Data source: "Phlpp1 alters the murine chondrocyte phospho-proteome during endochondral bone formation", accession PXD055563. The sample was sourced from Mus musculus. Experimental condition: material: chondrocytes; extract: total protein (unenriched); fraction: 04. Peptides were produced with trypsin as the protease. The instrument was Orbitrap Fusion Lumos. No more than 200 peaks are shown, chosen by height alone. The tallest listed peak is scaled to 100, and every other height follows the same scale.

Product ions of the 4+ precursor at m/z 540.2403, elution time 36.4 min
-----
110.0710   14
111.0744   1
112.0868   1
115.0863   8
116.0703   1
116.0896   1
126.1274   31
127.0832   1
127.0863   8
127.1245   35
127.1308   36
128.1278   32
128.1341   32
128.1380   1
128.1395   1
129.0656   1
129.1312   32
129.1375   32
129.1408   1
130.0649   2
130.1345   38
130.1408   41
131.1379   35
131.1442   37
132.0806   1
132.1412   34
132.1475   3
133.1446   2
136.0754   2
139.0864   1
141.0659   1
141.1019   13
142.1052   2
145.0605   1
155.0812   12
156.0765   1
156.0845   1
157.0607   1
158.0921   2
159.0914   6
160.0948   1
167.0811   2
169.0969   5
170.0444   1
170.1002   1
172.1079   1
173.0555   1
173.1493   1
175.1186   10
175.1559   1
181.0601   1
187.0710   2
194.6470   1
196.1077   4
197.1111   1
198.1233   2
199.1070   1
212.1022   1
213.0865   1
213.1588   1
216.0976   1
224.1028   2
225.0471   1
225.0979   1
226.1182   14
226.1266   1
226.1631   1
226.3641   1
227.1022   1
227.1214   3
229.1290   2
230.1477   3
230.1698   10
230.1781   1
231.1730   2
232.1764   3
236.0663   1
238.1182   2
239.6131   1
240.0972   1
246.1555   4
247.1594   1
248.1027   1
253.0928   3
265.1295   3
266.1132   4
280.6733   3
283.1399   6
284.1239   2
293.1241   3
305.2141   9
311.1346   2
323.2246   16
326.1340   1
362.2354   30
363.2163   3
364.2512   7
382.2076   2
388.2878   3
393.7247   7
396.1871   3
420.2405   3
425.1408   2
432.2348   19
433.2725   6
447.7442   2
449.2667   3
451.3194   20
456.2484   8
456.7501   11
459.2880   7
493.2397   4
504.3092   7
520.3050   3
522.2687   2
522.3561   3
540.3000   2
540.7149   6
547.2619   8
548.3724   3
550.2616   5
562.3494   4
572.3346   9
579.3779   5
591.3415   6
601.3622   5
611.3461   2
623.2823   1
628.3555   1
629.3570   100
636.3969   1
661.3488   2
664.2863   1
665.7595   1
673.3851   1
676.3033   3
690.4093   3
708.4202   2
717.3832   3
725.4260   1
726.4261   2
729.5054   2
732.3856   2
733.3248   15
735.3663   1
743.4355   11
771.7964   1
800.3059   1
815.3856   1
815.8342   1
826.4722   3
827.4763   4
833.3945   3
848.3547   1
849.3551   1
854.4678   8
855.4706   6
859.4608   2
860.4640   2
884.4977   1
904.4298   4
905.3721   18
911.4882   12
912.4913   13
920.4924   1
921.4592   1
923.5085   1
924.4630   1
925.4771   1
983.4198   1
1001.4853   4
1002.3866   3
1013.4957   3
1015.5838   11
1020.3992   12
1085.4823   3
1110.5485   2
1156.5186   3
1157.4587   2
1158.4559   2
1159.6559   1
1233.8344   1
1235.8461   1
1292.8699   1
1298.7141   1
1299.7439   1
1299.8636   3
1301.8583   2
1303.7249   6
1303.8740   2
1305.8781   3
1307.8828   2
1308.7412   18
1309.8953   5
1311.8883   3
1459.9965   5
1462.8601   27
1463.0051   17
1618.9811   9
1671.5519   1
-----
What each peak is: 110.0710 imm H; 111.0744 imm H+i; 112.0868 imm R-NH3; 126.1274 tag reporter; 127.1245 tag reporter; 127.1308 tag reporter; 128.1278 tag reporter; 128.1341 tag reporter; 128.1380 tag reporter; 128.1395 tag reporter; 129.1312 tag reporter; 129.1375 tag reporter; 129.1408 tag reporter; 130.1345 tag reporter; 130.1408 tag reporter; 131.1379 tag reporter; 131.1442 tag reporter; 132.1412 tag reporter; 132.1475 tag reporter; 133.1446 tag reporter; 158.0921 y1-NH3; 159.0914 imm W; 160.0948 imm W+i; 175.1186 y1; 229.1290 y2-NH3; 246.1555 y2; 247.1594 y2+i; 265.1295 y4-H2O²⁺; 305.2141 intact tag; 432.2348 y3; 547.2619 y4; 676.3033 y5; 733.3248 y6; 848.3547 y7; 849.3551 y7+i; 905.3721 y8; 1001.4853 b8; 1002.3866 y9-H2O; 1020.3992 y9; 1157.4587 y10; 1158.4559 y10+i
Best hit: [+304.2071]-PASGPDGDHDGDGEDWAR
Reliability: high
Mods: a TMTpro tag on the N-terminus; Theoretical neutral mass: 2156.9320 Da; Error: +0.0 ppm; Bonds covered: 10 of 17; Source protein: Endoplasmic reticulum protein SC65 (P3h4, Q8K2B0); Protein's organism: Mus musculus; Observed mass: 2156.932 Da; Order not shown by the fragments: P1-D8